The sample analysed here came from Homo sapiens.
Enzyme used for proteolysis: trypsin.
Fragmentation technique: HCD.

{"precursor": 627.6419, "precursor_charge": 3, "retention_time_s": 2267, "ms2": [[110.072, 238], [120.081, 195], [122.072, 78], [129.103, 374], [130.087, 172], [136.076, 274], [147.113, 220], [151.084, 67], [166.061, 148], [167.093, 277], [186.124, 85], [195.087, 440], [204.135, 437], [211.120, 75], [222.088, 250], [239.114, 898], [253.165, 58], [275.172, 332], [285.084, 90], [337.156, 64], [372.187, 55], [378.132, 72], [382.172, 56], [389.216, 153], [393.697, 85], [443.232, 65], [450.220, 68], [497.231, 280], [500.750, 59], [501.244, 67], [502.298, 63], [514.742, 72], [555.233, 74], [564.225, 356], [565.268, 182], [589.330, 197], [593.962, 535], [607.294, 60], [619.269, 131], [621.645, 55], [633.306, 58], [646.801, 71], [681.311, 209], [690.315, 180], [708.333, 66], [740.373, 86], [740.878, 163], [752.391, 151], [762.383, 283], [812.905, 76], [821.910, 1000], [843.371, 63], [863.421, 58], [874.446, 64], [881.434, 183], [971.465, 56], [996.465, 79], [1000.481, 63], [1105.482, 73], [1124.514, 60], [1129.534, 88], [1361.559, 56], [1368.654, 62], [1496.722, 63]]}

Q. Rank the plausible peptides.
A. THYDRLVDEYSLNAGK (99%)

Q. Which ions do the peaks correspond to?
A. 821.910 is y(14)++ | 239.114 is b(2) | 593.962 is y(15)+++ | 204.135 is y(2) | 129.103 is y(1)-H2O | 275.172 is y(3) | 136.076 is Y immonium | 110.072 is H immonium | 147.113 is y(1) | 681.311 is b(11)-H2O++ | 589.330 is y(6) | 881.434 is y(8) | 565.268 is b(9)++ | 690.315 is b(11)++ | 130.087 is y(1)-NH3 | 389.216 is y(4) | 752.391 is y(7) | 1129.534 is b(9) | 740.373 is y(13)++ | 186.124 is y(2)-H2O | 393.697 is b(6)++ | 996.465 is y(9) | 812.905 is y(14)-H2O++ | 211.120 is a(2) | 646.801 is b(10)++ | 443.232 is b(7)++ | 337.156 is b(5)++ | 1000.481 is b(8) | 502.298 is y(5) | 500.750 is b(8)++ | 863.421 is y(8)-H2O | 621.645 is p-H2O+++ | 372.187 is y(4)-NH3